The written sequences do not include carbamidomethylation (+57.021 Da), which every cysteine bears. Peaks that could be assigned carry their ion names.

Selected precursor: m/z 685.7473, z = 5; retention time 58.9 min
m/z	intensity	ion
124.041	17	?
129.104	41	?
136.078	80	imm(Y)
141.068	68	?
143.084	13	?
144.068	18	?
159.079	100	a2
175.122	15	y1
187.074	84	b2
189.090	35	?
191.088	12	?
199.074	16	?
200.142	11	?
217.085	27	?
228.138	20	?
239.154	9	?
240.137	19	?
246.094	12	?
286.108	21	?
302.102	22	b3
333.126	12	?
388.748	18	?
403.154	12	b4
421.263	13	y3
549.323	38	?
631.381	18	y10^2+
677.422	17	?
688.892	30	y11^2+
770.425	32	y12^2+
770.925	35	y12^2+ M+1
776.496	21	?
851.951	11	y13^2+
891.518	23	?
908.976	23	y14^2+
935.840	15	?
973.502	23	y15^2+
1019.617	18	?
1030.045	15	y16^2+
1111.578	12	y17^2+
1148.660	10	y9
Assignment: GEDTSMNLVQKYLENYYDLKKDVKQ(+0.98)FVR (confidence 90%)
Modified residues: deamidation on Q25; Bonds covered: 14 of 27; Protein: Stromelysin-1 (MMP3, P08254); Precursor neutral mass: 3423.700 Da; Residues whose order the peaks leave open: G1-E2, S5-K11, K20-Q25, F26-V27

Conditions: Species sampled: Homo sapiens. Cleavage enzyme: trypsin. Fragmentation by HCD.